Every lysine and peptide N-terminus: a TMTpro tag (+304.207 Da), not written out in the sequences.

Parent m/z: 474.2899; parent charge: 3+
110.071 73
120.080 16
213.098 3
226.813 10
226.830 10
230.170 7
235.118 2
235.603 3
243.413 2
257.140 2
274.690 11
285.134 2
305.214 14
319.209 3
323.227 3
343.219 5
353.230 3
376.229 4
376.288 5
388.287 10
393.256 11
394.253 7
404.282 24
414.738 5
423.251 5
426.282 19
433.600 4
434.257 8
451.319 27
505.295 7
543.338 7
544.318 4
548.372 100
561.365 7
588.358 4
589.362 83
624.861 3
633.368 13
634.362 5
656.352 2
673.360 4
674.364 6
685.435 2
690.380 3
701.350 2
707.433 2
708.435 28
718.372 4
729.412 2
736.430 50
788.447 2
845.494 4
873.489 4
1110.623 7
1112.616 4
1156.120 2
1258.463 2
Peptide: VANFHPK (prob. 0.98)
Elemental formula: C54[13C]14H107N13[15N]4O15 | Calculated mass: 1419.8484 Da | Explained intensity: 70% | Backbone bonds with an ion: 5 of 6 | Protein: Adventurous gliding motility protein U (Bd0417, Q6MQP3) | Species: Bdellovibrio bacteriovorus
Peak labels: 451.32 y1, 548.37 y2, 274.69 y2++, 685.44 y3, 343.22 y3++, 404.28 b1, 589.36 b3, 736.43 b4, 873.49 b5, 376.29 a1, 561.37 a3, 708.44 a4, 845.49 a5, 235.12 int(HP), 257.14 int(FH-CO), 285.13 int(FH), 110.07 imm(H), 120.08 imm(F), 305.21 whole tag

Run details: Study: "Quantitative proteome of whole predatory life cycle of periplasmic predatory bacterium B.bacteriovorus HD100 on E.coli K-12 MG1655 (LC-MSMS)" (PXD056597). The sample derives from Bdellovibrio bacteriovorus HD100. Sample conditions: strain: HD100 and K-12 MG1655; material: cell pellet; genotype: wild type; medium: Ca/HEPES buffer. Cleavage enzyme: trypsin. Instrument: Orbitrap Fusion Lumos.